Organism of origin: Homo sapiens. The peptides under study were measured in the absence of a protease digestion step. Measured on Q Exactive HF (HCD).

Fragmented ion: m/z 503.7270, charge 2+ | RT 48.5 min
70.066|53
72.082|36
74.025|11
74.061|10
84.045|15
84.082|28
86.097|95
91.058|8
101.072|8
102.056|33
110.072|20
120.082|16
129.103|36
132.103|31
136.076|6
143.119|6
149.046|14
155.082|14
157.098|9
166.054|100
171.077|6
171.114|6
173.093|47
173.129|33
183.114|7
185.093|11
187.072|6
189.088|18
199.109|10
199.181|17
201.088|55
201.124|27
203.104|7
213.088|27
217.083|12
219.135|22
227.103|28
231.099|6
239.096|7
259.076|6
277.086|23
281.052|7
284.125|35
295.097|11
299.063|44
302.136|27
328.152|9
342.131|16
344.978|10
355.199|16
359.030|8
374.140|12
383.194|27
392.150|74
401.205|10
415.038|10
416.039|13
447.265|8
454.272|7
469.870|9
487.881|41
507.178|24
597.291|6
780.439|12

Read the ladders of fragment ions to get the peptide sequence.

Precursor m/z 503.7270 at 2+ works out to 1005.439 Da neutral mass.

We read the y series from the C-terminus, starting from water plus a proton (19.018):
y1 166.054: +147.036 = M(+15.99)
y2 295.097: +129.043 = E
y3 392.150: +97.053 = P
y4 507.178: +115.028 = D
From the last y ion to the whole peptide (MH+): 499.27 = unidentified residues

b ions read from the N-terminal end; the starting point is a proton (1.007):
b2 201.088: +200.081 = tentatively A + E, or C + P, order unknown
b3 302.136: +101.048 = T
b4 401.205: +99.069 = V

b 401.205 plus y 507.178 differs from the neutral mass plus two protons by 99.07 = V

Reading, N- to C-terminus: (200.081 Da)TVVDPEM[+15.9949] (unresolved stretches are given as masses).

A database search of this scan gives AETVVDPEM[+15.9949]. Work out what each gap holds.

The gap of 200.081 is AE, calculated 200.080.
Its calculated mass is 1005.432 Da, and the precursor gives 1005.439.

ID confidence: 99%
Marked peaks:
166.054,y1
295.097,y2
392.150,y3
507.178,y4
201.088,b2
302.136,b3
401.205,b4
231.099,y2-CH4SO
277.086,y2-H2O
328.152,y3-CH4SO
374.140,y3-H2O
284.125,b3-H2O
383.194,b4-H2O
597.291,b6-H2O
173.093,a2
342.131,internal DPE
70.066,P immonium
72.082,V immonium
74.061,T immonium
84.045,E-H2O immonium
102.056,E immonium